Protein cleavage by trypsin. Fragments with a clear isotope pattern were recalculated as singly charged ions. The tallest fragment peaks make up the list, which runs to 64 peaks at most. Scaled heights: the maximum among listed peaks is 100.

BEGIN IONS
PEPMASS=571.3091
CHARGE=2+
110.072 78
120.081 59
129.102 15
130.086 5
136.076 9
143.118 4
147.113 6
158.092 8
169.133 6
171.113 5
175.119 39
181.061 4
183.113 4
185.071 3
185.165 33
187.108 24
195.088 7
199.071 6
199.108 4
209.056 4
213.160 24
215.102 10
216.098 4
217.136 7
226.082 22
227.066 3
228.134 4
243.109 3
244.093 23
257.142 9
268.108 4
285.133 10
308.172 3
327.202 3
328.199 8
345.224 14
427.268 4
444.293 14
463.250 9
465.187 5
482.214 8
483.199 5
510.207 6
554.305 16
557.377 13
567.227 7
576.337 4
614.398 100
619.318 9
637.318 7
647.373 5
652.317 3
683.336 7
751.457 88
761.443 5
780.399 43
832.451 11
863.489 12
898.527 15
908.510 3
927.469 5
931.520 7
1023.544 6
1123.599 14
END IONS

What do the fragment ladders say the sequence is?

Precursor neutral mass is 1140.604 Da (m/z 571.3091, charge state 2+).

We read the y series from the C-terminus, starting from water plus a proton (19.018):
y1 175.119: +156.101 = R
y3 345.224: +170.105 = a gap that may be A + V, or G + L/I (this step gives no order)
y4 444.293: +99.069 = V
y5 557.377: +113.084 = L/I
y6 614.398: +57.021 = G
y7 751.457: +137.059 = H
y8 898.527: +147.070 = F
Mass difference, last y ion to MH+: 243.08 = a gap that may be D + Q, or E + N, or G + W (this step gives no order)

Partial sequence: {243.08}FHGLV{170.105}R. Any L could be I.

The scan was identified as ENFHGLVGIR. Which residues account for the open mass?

- EN: calculated 243.086, observed 243.08
- GI: calculated 170.106, observed 170.105
Peptide mass: 1140.604 Da (calculated).

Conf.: 0.99
Interpreted peaks: 110.07 is immonium H, 120.08 is immonium F, 143.12 is internal-GL-CO, 158.09 is y1-NH3, 171.11 is internal-GL, 175.12 is y1, 185.17 is internal-LV-CO, 195.09 is internal-HG, 213.16 is internal-LV, 216.10 is a2, 226.08 is b2-H2O, 227.07 is b2-NH3, 244.09 is b2, 257.14 is internal-FH-CO, 285.13 is internal-FH, 308.17 is internal-HGL, 327.20 is internal-GLVG, 328.20 is y3-NH3, 345.22 is y3, 427.27 is y4-NH3, 444.29 is y4, 510.21 is b4-H2O, 557.38 is y5, 567.23 is b5-H2O, 614.40 is y6, 751.46 is y7, 898.53 is y8